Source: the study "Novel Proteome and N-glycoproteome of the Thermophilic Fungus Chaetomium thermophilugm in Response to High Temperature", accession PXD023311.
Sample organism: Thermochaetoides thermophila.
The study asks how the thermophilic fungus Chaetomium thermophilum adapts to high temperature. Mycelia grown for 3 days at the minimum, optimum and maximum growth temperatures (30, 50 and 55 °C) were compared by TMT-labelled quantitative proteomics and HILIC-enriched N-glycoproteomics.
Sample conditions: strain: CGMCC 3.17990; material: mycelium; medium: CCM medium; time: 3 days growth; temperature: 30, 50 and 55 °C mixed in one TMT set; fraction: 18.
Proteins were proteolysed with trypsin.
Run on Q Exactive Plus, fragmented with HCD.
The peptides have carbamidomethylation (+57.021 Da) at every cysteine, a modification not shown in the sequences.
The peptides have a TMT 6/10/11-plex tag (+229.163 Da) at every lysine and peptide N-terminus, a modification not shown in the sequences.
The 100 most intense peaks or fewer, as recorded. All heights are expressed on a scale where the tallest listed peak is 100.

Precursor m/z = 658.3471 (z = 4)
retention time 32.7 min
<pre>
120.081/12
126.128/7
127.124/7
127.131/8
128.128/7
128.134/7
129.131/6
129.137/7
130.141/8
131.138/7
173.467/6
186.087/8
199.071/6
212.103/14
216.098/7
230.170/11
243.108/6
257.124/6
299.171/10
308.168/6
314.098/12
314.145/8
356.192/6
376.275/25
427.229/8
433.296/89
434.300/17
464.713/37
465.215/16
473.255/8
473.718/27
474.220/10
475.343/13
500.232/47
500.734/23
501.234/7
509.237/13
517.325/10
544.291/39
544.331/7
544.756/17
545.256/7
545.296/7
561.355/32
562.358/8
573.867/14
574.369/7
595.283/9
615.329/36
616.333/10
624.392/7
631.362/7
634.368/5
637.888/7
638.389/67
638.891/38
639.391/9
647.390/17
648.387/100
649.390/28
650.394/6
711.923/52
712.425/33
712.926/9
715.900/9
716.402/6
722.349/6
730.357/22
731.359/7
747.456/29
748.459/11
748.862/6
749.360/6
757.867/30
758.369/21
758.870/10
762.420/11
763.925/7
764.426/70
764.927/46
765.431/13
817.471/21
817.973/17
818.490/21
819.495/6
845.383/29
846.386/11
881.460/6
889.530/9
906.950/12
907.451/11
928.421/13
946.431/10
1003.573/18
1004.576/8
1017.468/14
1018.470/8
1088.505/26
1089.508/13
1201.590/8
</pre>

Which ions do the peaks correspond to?
376.275: y1 | 433.296: y2 | 561.355: y3 | 648.387: y4 | 747.456: y5 | 818.490: y6 | 889.530: y7 | 1003.573: y8 | 473.255: b3 | 544.291: b4 | 615.329: b5 | 730.357: b6 | 845.383: b7 | 946.431: b8 | 1017.468: b9 | 1088.505: b10 | 1201.590: b11 | 544.331: y3-NH3 | 631.362: y4-NH3 | 928.421: b8-H2O | 186.087: NA internal | 216.098: SQ internal | 243.108: QN internal | 257.124: NAA internal | 299.171: NAI internal | 314.145: QNA internal | 356.192: LQN internal | 427.229: ALQN internal | 230.170: cleaved tag | 126.128: reporter | 127.124: reporter | 127.131: reporter | 128.128: reporter | 128.134: reporter | 129.131: reporter | 129.137: reporter | 130.141: reporter | 131.138: reporter | 434.300: y2 isotope | 562.358: y3 isotope | 616.333: b5 isotope | 649.390: y4 isotope | 650.394: y4 2nd isotope | 731.359: b6 isotope | 748.459: y5 isotope | 819.495: y6 isotope | 846.386: b7 isotope | 1004.576: y8 isotope | 1018.470: b9 isotope | 1089.508: b10 isotope

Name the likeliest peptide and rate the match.
GDAAADDTAALQNAINAAVSQGK 99%

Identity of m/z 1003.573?
Identity of m/z 1003.573: y8 - the last 8 residues (NAAVSQGK), charge 1+.